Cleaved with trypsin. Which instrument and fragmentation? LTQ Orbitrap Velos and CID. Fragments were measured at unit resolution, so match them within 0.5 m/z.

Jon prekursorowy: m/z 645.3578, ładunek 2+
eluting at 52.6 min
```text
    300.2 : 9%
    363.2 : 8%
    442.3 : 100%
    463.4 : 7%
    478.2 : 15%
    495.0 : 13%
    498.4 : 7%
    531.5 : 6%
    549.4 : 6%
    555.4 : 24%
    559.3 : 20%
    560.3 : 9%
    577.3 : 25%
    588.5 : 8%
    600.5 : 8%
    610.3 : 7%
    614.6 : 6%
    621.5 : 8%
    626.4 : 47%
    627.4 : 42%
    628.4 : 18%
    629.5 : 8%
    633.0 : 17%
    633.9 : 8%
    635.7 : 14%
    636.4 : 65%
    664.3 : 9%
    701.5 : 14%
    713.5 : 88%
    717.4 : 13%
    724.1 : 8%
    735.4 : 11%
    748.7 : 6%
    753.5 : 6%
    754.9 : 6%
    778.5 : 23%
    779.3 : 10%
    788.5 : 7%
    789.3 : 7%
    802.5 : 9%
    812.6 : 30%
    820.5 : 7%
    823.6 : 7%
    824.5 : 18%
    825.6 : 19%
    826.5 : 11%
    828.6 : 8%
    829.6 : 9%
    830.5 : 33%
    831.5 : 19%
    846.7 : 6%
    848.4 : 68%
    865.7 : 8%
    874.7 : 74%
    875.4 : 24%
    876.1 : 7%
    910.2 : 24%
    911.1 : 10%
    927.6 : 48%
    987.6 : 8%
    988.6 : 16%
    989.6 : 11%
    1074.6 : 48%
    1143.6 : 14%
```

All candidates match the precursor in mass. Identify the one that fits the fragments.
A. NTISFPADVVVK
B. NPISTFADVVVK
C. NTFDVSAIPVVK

C; NTFDVSAIPVVK. Matched b and y ions by option: 6 for A, 4 for B and 15 for C.

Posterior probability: 99%
Peak labels: [(363.2, "b(3)"), (442.3, "y(4)"), (478.2, "b(4)"), (549.4, "a(5)"), (555.4, "y(5)"), (559.3, "b(5)-H2O"), (577.3, "b(5)"), (588.5, "y(11)^2"), (626.4, "y(6)"), (636.4, "precursor-H2O^2"), (664.3, "b(6)"), (713.5, "y(7)"), (735.4, "b(7)"), (812.6, "y(8)"), (820.5, "a(8)"), (830.5, "b(8)-H2O"), (831.5, "b(8)-H2O iso1"), (848.4, "b(8)"), (927.6, "y(9)"), (1074.6, "y(10)"), (1143.6, "b(11)")]